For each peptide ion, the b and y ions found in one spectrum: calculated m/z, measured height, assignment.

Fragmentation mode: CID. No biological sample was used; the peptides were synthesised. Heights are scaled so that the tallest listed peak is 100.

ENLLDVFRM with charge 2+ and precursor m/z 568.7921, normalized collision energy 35
244.093	11	b2
276.652	2	y4^2+
306.159	30	y2
357.177	18	b3
390.707	1	y6^2+
447.249	8	y7^2+
453.228	93	y3
470.261	13	b4
494.267	54	b8^2+
504.271	25	y8^2+
552.296	58	y4
585.288	4	b5
667.323	100	y5
684.356	7	b6
780.407	42	y6
831.425	4	b7
893.491	15	y7
987.526	15	b8
1007.534	7	y8

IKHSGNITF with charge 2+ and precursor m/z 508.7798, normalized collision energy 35
166.086	12	y1
242.186	9	b2
267.134	28	y2
375.716	7	b7^2+
379.245	5	b3
380.218	4	y3
426.240	100	b8^2+
452.238	11	y8^2+
466.277	12	b4
494.261	23	y4
523.299	2	b5
551.282	4	y5
637.342	8	b6
638.314	7	y6
750.426	48	b7
775.373	27	y7
851.473	16	b8
903.468	3	y8

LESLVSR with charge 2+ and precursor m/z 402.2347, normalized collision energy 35
243.134	51	b2
262.151	7	y2
330.166	5	b3
361.219	13	y3
443.250	2	b4
474.303	7	y4
542.318	2	b5
561.336	100	y5
690.378	4	y6

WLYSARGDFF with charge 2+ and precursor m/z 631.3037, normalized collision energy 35
300.171	29	b2
313.155	9	y2
417.716	3	b7^2+
428.182	2	y3
463.234	10	b3
475.230	2	b8^2+
481.722	7	y8^2+
485.203	1	y4
538.264	2	y9^2+
548.764	21	b9^2+
550.266	3	b4
621.303	1	b5
641.304	5	y5
712.341	8	y6
777.404	6	b6
799.373	30	y7
949.453	9	b8
962.437	100	y8
1075.521	4	y9
1096.521	6	b9

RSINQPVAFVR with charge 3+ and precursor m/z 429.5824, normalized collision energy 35
175.119	6	y1
211.132	1	y3^2+
236.137	6	b4^2+
244.140	10	b2
246.650	5	y4^2+
274.187	4	y2
300.167	42	b5^2+
344.711	100	y6^2+
348.693	30	b6^2+
357.224	11	b3
398.227	71	b7^2+
408.740	4	y7^2+
421.256	26	y3
471.267	19	b4
492.293	97	y4
507.280	2	b9^2+
556.814	2	b10^2+
591.361	12	y5
599.326	52	b5
688.414	49	y6
795.447	1	b7

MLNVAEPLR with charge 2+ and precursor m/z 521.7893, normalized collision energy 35
175.119	4	y1
245.132	13	b2
288.203	2	y2
359.175	19	b3
385.256	23	y3
399.727	8	y7^2+
456.269	9	y8^2+
458.243	46	b4
514.298	19	y4
529.280	8	b5
585.336	100	y5
658.323	14	b6
684.404	18	y6
798.447	54	y7
868.460	3	b8
911.531	4	y8

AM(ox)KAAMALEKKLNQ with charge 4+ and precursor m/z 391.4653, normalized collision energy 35
147.076	8	y1
209.610	2	b4^2+
219.080	3	b2
245.128	7	b5^2+
261.119	2	y2
291.512	1	y7^3+
310.648	7	b6^2+
315.700	9	y5^2+
346.167	9	b7^2+
347.175	5	b3
354.521	5	b10^3+
358.871	16	y9^3+
374.203	8	y3
380.222	22	y6^2+
382.550	36	y10^3+
402.709	5	b8^2+
406.229	1	y11^3+
418.212	4	b4
434.914	4	b12^3+
436.764	27	y7^2+
448.927	14	y12^3+
467.230	21	b9^2+
472.282	100	y8^2+
489.249	10	b5
497.939	81	y13^3+
502.298	5	y4
537.802	62	y9^2+
573.321	25	y10^2+
595.325	2	b11^2+
608.840	7	y11^2+
620.289	4	b6
630.393	2	y5
651.867	2	b12^2+
672.887	2	y12^2+
691.327	6	b7

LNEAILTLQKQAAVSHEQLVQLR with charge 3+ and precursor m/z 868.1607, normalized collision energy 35
314.711	5	y5^2+
357.177	5	b3
416.262	9	y3
428.214	9	b4
511.791	9	y8^2+
515.330	8	y4
541.298	8	b5
555.307	8	y9^2+
562.837	2	b10^2+
604.841	5	y10^2+
626.867	5	b11^2+
628.414	8	y5
640.359	8	y11^2+
654.382	8	b6
662.385	3	b12^2+
675.878	3	y12^2+
697.904	3	b13^2+
739.907	9	y13^2+
747.438	3	b14^2+
755.430	6	b7
756.473	19	y6
790.954	3	b15^2+
803.955	25	y14^2+
859.483	41	b16^2+
885.515	20	y7
924.005	8	b17^2+
924.526	34	y16^2+
975.050	75	y17^2+
988.034	12	b18^2+
996.572	5	b9
1022.574	28	y8
1031.592	100	y18^2+
1044.576	5	b19^2+
1088.134	42	y19^2+
1094.110	8	b20^2+
1109.606	20	y9
1123.653	22	y20^2+
1124.667	6	b10
1158.140	11	b21^2+
1188.174	22	y21^2+
1208.675	11	y10
1214.682	5	b22^2+
1245.195	2	y22^2+
1252.726	5	b11
1279.712	6	y11
1323.763	3	b12
1350.749	3	y12
1394.800	3	b13
1478.807	2	y13
1493.869	3	b14

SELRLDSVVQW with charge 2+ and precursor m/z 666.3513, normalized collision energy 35
205.097	12	y1
217.082	2	b2
333.156	31	y2
432.224	28	y3
450.743	6	b8^2+
486.267	9	b4
500.277	18	b9^2+
531.293	4	y4
558.314	3	y9^2+
564.306	91	b10^2+
599.351	6	b5
618.325	9	y5
714.378	15	b6
733.352	3	y6
801.410	7	b7
846.436	4	y7
900.479	78	b8
999.547	100	b9
1002.537	3	y8
1115.621	1	y9
1127.605	60	b10

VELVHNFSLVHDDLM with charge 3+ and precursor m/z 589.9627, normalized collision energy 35
229.118	6	b2
263.142	4	y2
342.202	2	b3
346.690	1	b6^2+
420.224	1	b7^2+
441.271	3	b4
463.740	3	b8^2+
465.223	1	y8^2+
493.196	3	y4
520.282	2	b9^2+
538.758	2	y9^2+
569.816	4	b10^2+
578.330	6	b5
630.255	2	y5
638.346	3	b11^2+
664.309	5	y11^2+
692.373	1	b6
695.859	5	b12^2+
713.843	4	y12^2+
729.324	5	y6
753.373	37	b13^2+
770.385	58	y13^2+
809.915	100	b14^2+
834.906	8	y14^2+
839.441	1	b7
842.408	6	y7
926.473	1	b8
929.440	3	y8

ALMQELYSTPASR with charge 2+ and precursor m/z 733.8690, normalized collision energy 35
262.151	3	y2
316.169	2	b3
333.188	2	y3
430.241	100	y4
444.228	5	b4
531.289	61	y5
573.270	13	b5
576.288	8	y10^2+
618.321	90	y6
641.808	32	y11^2+
686.354	41	b6
698.350	3	y12^2+
781.384	84	y7
849.417	55	b7
894.468	34	y8
936.450	33	b8
1023.511	23	y9
1037.497	30	b9
1134.550	3	b10
1151.569	9	y10
1205.587	5	b11
1282.610	2	y11
1292.619	3	b12